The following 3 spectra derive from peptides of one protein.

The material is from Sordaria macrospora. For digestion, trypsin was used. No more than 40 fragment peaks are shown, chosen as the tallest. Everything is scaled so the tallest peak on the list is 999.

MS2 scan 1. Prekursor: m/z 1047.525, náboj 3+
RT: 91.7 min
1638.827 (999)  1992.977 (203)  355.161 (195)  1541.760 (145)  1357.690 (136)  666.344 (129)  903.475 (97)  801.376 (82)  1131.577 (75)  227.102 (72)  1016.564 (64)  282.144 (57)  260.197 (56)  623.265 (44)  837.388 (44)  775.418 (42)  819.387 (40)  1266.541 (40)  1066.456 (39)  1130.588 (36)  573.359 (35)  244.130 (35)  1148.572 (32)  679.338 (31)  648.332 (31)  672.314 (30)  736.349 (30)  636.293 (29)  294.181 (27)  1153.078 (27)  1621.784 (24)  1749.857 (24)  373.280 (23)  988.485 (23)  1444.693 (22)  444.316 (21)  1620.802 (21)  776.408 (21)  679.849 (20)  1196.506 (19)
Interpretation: TTSTELGFPTLPEQPPSPEDLQSDEALLK (prob. 99%)
Labelled peaks:
227.102 → internal PE
260.197 → y2
282.144 → internal PPS
355.161 → internal PEQ
373.280 → y3
444.316 → y4
573.359 → y5
623.265 → internal PPSPED
636.293 → internal PEQPPS
666.344 → internal PTLPEQ
672.314 → b7-H2O
679.338 → y12^2
775.418 → y7
819.387 → b8-H2O
837.388 → b8
903.475 → y8
988.485 → y18-NH3^2
1016.564 → y9
1130.588 → b11-H2O
1131.577 → y10
1148.572 → b11
1357.690 → y12
1444.693 → y13
1541.760 → y14
1620.802 → y15-H2O
1621.784 → y15-NH3
1638.827 → y15
1749.857 → y16-NH3
1992.977 → y18

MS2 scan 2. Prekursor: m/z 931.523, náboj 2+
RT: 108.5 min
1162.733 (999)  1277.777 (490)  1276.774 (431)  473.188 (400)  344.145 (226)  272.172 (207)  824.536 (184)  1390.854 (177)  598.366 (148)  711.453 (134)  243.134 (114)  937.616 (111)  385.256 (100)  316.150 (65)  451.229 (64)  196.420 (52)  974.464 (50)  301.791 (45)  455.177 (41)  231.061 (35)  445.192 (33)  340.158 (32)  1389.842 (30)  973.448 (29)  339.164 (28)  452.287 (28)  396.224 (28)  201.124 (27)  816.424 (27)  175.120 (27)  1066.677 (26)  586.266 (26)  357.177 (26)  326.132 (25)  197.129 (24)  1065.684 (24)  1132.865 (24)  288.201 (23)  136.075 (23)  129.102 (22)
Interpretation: DDIEINPQLLINVLPR (prob. 99%)
Labelled peaks:
175.120 → y1
231.061 → b2
243.134 → internal IE
272.172 → y2
316.150 → a3
326.132 → b3-H2O
339.164 → internal EIN-H2O
344.145 → b3
357.177 → internal EIN
385.256 → y3
445.192 → a4
452.287 → internal PQLL
455.177 → b4-H2O
473.188 → b4
586.266 → b5
598.366 → y5
711.453 → y6
824.536 → y7
937.616 → y8
1065.684 → y9
1162.733 → y10
1276.774 → y11
1277.777 → y11 isotope
1389.842 → y12

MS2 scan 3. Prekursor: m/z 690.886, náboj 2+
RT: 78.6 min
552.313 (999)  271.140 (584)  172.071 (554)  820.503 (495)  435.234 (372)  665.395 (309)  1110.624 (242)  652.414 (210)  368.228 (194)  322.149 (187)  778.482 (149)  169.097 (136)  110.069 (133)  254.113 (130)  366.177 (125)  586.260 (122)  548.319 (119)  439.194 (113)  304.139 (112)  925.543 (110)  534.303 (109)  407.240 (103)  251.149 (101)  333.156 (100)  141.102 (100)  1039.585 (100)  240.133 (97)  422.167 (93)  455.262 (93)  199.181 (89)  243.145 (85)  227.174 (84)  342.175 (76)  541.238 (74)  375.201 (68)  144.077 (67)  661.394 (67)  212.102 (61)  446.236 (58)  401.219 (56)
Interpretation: NGVANFLLPSHLV (prob. 99%)
Labelled peaks:
110.069 → Imm-H
144.077 → a2
172.071 → b2
199.181 → internal LL-CO
227.174 → internal LL
243.145 → a3
251.149 → internal HL
254.113 → b3-NH3
271.140 → b3
304.139 → internal PSH-H2O
322.149 → internal PSH
333.156 → internal ANF
342.175 → b4
368.228 → y3
375.201 → internal NFL
435.234 → internal LPSH
439.194 → b5-NH3
446.236 → internal ANFL
455.262 → y4
534.303 → y5-H2O
552.313 → y5
586.260 → b6-NH3
665.395 → y6
778.482 → y7
925.543 → y8
1039.585 → y9
1110.624 → y10

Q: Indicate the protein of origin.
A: Multifunctional methyltransferase subunit trm112 (SMACR_07539, A0A8S8ZYE2).

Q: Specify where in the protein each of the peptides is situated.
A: DDIEINPQLLINVLPR (35-50), TTSTELGFPTLPEQPPSPEDLQSDEALLK (58-86), NGVANFLLPSHLV (115-127).

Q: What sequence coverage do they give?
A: Sequence coverage: 58/127 residues, 46%.